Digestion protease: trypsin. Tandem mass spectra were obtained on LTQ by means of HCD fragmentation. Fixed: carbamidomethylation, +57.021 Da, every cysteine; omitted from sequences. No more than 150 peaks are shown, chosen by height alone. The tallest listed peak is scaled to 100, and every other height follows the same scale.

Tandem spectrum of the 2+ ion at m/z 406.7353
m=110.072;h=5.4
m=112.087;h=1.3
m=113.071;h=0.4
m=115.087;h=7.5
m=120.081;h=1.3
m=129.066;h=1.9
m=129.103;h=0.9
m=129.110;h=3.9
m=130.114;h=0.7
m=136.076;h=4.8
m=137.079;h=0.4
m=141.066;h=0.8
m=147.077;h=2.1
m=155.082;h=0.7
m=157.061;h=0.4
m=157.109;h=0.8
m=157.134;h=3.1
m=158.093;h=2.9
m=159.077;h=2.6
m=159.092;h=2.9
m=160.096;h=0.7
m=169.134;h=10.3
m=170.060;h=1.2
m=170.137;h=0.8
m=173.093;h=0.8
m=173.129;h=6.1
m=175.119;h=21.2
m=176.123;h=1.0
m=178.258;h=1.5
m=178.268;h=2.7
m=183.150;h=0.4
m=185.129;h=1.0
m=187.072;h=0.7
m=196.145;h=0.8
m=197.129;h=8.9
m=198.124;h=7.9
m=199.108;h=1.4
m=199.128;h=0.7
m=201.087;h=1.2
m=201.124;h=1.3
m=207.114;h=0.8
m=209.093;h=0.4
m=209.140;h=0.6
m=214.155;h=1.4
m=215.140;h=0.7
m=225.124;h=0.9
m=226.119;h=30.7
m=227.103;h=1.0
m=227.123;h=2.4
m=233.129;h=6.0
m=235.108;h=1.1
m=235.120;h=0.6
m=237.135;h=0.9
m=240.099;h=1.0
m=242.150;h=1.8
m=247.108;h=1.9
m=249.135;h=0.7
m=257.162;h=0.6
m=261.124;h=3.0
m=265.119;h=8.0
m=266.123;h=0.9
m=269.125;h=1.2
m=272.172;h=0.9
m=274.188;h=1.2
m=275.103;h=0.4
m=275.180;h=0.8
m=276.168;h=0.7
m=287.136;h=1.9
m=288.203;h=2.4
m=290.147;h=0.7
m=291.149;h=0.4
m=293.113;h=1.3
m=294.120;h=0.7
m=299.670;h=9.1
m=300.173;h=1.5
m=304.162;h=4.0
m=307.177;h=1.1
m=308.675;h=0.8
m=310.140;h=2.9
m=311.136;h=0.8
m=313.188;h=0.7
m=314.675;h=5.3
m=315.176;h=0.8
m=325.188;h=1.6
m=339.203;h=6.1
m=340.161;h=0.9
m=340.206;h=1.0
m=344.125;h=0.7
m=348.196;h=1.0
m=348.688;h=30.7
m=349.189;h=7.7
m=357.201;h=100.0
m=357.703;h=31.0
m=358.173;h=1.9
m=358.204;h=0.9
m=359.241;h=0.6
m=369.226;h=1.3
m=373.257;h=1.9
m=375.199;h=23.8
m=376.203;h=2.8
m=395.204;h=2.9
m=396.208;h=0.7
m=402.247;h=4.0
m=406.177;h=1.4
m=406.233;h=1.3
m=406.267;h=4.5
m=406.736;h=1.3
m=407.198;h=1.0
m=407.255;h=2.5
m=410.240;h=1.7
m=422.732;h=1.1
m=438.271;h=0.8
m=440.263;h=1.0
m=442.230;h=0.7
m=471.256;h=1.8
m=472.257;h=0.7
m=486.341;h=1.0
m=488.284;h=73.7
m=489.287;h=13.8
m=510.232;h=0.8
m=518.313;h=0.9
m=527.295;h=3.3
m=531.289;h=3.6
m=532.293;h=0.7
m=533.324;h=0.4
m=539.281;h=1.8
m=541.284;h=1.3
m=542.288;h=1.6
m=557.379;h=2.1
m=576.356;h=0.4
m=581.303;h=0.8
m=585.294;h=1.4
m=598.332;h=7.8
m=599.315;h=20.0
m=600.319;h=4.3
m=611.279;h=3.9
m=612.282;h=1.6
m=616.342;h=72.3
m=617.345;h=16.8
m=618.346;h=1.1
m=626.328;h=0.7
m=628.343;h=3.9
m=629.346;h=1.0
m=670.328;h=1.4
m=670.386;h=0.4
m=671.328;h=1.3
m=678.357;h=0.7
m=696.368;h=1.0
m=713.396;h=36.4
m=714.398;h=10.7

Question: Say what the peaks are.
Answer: y1 175.119, y2 304.162, y3 375.199, y4 488.284, y5 616.342, y5²⁺ 308.675, y6 713.396, y6²⁺ 357.201, b2 197.129, b3 325.188, b4 438.271, y1-H2O 157.109, y1-NH3 158.093, y2-NH3 287.136, y3-NH3 358.173, y4-NH3 471.256, y5-H2O 598.332, y5-NH3 599.315, y5-H2O²⁺ 299.670, y6-NH3 696.368, y6-H2O²⁺ 348.196, y6-NH3²⁺ 348.688, b3-H2O 307.177, a2 169.134, precursor²⁺ 406.736, LA-CO internal 157.134, AE-CO internal 173.093, LA internal 185.129, PQ-CO internal 198.124, AE internal 201.087, QL-CO internal 214.155, PQ internal 226.119, QL internal 242.150, QLA internal 313.188, PQL internal 339.203, PQLA internal 410.240, QLAE internal 442.230, PQLAE internal 539.281, immonium R-NH3 112.087, a2 iso1 170.137, y1 iso1 176.123, PQ-CO internal iso1 199.128, PQ internal iso1 227.123, y5-H2O²⁺ iso1 300.173, PQL internal iso1 340.206, y6-NH3²⁺ iso1 349.189, y6²⁺ iso1 357.703, y6²⁺ iso2 358.204, y3 iso1 376.203, y4-NH3 iso1 472.257, y4 iso1 489.287, y5-NH3 iso1 600.319, y5 iso1 617.345, y5 iso2 618.346, y6 iso1 714.398

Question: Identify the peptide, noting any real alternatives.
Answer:
1. VPQLAER (0.99)

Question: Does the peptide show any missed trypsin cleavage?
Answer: There are none.